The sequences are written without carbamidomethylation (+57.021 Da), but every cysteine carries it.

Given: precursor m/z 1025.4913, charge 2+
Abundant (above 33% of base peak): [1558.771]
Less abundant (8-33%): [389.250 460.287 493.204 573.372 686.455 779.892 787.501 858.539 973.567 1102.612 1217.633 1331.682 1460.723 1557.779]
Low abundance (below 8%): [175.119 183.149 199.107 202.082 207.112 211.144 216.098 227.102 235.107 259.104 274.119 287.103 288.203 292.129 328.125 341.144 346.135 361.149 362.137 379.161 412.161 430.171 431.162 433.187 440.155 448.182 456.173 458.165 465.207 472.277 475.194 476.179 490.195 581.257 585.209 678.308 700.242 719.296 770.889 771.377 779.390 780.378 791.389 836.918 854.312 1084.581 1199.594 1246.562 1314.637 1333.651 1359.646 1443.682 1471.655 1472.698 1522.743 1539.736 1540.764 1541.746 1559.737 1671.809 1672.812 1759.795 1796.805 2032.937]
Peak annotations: 175.119 [y1 +R] | 288.203 [y2 +L] | 389.250 [y3 +T] | 460.287 [y4 +A] | 573.372 [y5 +L] | 686.455 [y6 +L] | 787.501 [y7 +T] | 858.539 [y8 +A] | 973.567 [y9 +D] | 1102.612 [y10 +E] | 1217.633 [y11 +D] | 1331.682 [y12 +N] | 1460.723 [y13 +E] | 1557.779 [y14 +P] | 779.390 [y14^2] | 1671.809 [y15 +N] | 235.107 [b2 +FS] | 292.129 [b3 +G] | 379.161 [b4 +S] | 493.204 [b5 +N] | 719.296 [b7 +PE] | 1443.682 [y13-NH3] | 274.119 [b3-H2O] | 361.149 [b4-H2O] | 475.194 [b5-H2O] | 476.179 [b5-NH3] | 207.112 [a2] | 465.207 [a5] | 199.107 [internal-PE-CO] | 202.082 [internal-SN] | 227.102 [internal-PE] | 259.104 [internal-GSN] | 341.144 [internal-NPE] | 346.135 [internal-SGSN] | 456.173 [internal-PEND] | 700.242 [internal-PENDED]
Peptide candidates:
1. FSGSNPENDEDATLLATLR (confident)
Monoisotopic mass: 2048.9651 Da | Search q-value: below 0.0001 | From protein: Cation/H+ exchanger transmembrane domain-containing protein (SMACR_03878, A0A8S8ZR51) | Protein positions: 782-800 | Species: Sordaria macrospora | Neutral mass: 2048.968 Da

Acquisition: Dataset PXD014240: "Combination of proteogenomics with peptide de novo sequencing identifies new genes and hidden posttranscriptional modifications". organism=Sordaria macrospora. Experimental condition: strain: R19027 (wild type); genotype: wild type; genome: PRJNA391581; material: mycelium; time: 7 days; medium: BMM liquid medium; method: trypsin digestion, pH 8. The digestion used trypsin.